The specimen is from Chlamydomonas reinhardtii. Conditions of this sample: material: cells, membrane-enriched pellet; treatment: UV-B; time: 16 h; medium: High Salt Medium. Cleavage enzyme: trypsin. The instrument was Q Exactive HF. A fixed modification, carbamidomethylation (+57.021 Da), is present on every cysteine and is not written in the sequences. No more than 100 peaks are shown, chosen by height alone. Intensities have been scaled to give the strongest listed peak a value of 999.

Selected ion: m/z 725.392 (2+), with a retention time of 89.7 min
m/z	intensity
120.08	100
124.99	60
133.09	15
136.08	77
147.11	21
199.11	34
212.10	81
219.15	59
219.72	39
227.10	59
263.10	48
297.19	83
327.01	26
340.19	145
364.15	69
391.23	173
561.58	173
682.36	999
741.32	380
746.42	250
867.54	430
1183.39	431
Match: TDFVQLLQNPFK (confidence 0.90)
Modifications: none
Theoretical neutral mass: 1448.7664 Da
Explained intensity: 16%
Cleavages seen: 4 of 11
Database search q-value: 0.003
Protein match: DNA-directed RNA polymerase subunit beta'' (rpoC2, Q7PCJ6)
Taxon: Chlamydomonas reinhardtii
Annotation:
147.11 → y1
391.23 → y3
746.42 → y6
364.15 → b3
120.08 → Imm-F